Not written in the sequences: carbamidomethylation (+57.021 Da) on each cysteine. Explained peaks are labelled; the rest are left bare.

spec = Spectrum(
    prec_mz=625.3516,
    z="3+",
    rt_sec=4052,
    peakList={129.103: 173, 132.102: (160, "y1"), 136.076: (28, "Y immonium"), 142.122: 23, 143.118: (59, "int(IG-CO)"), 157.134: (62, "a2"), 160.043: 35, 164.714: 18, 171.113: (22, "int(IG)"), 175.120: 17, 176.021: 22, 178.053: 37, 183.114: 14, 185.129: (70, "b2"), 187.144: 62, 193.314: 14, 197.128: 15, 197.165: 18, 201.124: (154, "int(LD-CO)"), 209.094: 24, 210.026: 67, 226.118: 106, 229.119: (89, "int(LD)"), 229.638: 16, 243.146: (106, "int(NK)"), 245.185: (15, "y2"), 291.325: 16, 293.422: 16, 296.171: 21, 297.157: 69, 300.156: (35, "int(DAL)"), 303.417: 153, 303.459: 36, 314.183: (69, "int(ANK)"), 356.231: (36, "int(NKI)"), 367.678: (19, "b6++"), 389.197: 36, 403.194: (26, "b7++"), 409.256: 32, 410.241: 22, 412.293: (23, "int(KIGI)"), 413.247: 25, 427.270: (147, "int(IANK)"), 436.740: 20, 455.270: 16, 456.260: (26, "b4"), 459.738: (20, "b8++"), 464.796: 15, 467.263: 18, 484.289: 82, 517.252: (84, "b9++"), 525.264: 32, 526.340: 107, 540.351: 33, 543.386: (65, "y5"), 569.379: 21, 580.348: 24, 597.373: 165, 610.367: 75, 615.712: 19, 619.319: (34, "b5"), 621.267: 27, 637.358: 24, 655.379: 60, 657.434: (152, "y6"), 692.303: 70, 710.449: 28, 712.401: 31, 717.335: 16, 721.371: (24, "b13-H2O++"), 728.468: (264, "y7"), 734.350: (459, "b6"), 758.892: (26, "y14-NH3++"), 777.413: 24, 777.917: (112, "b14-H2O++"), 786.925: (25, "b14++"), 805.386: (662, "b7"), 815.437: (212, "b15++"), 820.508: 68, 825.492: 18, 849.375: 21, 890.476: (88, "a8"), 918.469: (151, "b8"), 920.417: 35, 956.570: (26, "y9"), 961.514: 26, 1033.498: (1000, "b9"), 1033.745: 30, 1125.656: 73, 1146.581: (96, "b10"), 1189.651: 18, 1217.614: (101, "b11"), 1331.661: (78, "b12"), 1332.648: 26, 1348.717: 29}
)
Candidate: LARDYDALDIANKIGII
Confidence: confident, 99%
Calculated monoisotopic mass: 1873.0309 Da
Precursor mass error: +1.1 ppm
Intensity explained: 67%
Measured neutral mass: 1873.033 Da
Residues whose order the peaks leave open: L1-A2, R3-D4, K13-I14

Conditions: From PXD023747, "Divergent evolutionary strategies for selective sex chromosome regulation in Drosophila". The biological source of the sample is Drosophila virilis. Proteins were cut into peptides with trypsin. The peptide ions were fragmented by HCD; the mass spectrometer was Q Exactive HF.